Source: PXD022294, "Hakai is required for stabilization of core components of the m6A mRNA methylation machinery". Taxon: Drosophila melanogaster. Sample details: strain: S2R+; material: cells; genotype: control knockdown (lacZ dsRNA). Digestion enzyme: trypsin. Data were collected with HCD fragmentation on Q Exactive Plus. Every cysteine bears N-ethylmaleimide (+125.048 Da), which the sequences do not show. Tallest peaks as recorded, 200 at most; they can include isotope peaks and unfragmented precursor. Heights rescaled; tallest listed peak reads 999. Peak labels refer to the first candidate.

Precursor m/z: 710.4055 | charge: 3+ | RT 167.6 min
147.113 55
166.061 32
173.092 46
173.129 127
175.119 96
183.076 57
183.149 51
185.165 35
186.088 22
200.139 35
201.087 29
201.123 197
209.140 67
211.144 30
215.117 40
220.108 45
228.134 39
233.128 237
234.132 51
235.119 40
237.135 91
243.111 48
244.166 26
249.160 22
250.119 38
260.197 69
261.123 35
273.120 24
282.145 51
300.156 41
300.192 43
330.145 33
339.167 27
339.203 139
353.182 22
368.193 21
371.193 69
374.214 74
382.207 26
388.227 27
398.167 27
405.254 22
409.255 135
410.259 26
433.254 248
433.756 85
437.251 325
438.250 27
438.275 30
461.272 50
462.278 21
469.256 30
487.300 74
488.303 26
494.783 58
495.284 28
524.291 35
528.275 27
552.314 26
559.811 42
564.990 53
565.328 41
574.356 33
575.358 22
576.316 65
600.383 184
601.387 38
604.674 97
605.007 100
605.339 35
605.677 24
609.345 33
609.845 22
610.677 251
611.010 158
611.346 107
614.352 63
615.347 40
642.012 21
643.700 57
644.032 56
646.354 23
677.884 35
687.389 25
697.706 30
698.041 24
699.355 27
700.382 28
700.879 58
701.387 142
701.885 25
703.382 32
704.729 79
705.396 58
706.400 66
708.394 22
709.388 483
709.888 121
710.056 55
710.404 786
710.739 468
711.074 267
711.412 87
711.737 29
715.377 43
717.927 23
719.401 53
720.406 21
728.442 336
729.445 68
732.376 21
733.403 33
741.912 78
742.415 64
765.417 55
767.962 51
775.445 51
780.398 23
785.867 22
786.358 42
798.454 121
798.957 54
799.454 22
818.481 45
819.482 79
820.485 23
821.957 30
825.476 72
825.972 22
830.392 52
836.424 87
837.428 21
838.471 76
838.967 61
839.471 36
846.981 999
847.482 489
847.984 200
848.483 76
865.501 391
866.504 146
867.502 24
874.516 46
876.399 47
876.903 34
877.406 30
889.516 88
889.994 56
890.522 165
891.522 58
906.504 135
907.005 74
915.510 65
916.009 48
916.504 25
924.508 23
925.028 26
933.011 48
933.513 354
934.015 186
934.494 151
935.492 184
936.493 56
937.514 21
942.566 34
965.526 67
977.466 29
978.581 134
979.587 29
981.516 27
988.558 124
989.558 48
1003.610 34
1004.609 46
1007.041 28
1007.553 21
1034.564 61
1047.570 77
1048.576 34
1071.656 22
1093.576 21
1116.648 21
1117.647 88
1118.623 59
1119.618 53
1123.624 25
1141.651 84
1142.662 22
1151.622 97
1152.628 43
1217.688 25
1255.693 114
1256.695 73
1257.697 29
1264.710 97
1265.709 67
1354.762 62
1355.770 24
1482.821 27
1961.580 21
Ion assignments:
- 846.981: y14^2
- 710.404: p^3
- 847.482: y14^2 iso1
- 710.739: p^3 iso1
- 865.501: y7
- 728.442: y6
- 437.251: b4
- 711.074: p^3 iso2
- 610.677: y15^3
- 433.254: y7^2
- 847.984: y14^2 iso2
- 201.123: b2
- 600.383: y5
- 611.010: y15^3 iso1
- 866.504: y7 iso1
- 701.387: b12^2
- 339.203: int(PLQ)
- 409.255: a4
- 978.581: y8
- 173.129: a2
- 988.558: b9
- 798.454: y13^2
- 1255.693: y10
- 611.346: y15^3 iso2
- 1264.710: b11
- 1151.622: b10
- 175.119: y1
- 237.135: int(VH)
- 711.412: p^3 iso3
- 433.756: y7^2 iso1
- 1141.651: y9
- 704.729: p-NH3^3
- 741.912: y12^2
- 848.483: y14^2 iso3
- 838.471: y14-NH3^2
- 487.300: y4
- 374.214: y3
- 1256.695: y10 iso1
- 729.445: y6 iso1
- 1265.709: b11 iso1
- 209.140: int(VH-CO)
- 915.510: y15^2
- 576.316: b10^2
- 742.415: y12^2 iso1
- 1354.762: y11
- 838.967: y14-NH3^2 iso1
- 494.783: b9^2
- 643.700: y16^3
- 644.032: y16^3 iso1
- 765.417: b13^2
- 798.957: y13^2 iso1
- 183.149: int(PL-CO)
- 775.445: b7
- 989.558: b9 iso1
- 916.009: y15^2 iso1
- 874.516: b8
- 300.192: b3
- 715.377: int(PLQVNY)
- 1152.628: b10 iso1
- 235.119: int(HP)
- 228.134: int(QV)
- 601.387: y5 iso1
- 839.471: y14-NH3^2 iso2
- 677.884: y11^2
- 200.139: int(QV-CO)
- 733.403: y12-NH3^2
- 211.144: int(PL)
- 438.275: int(PLQV)
- 821.957: b14^2
- 1257.697: y10 iso2
- 979.587: y8 iso1
- 495.284: b9^2 iso1
- 388.227: b7^2
- 438.250: b4 iso1
- 1482.821: y12
- 552.314: int(PLQVN)
- 410.259: a4 iso1
- 488.303: y4 iso1
- 701.885: b12^2 iso1
- 1123.624: a10
- 916.504: y15^2 iso2
- 867.502: y7 iso2
- 1355.770: y11 iso1
- 1142.662: y9 iso1
- 799.454: y13^2 iso2
Matches:
1. SLVHPLQVNYIHQLIQAR | confident, 99%
Modified residues: none | Precursor mass error: +1.9 ppm | Matched intensity: 61% | Bond coverage: 15 of 17 | Taxon: Drosophila melanogaster | Precursor neutral mass: 2128.195 Da | Residues the ladder does not order: S1-L2, Q16-A17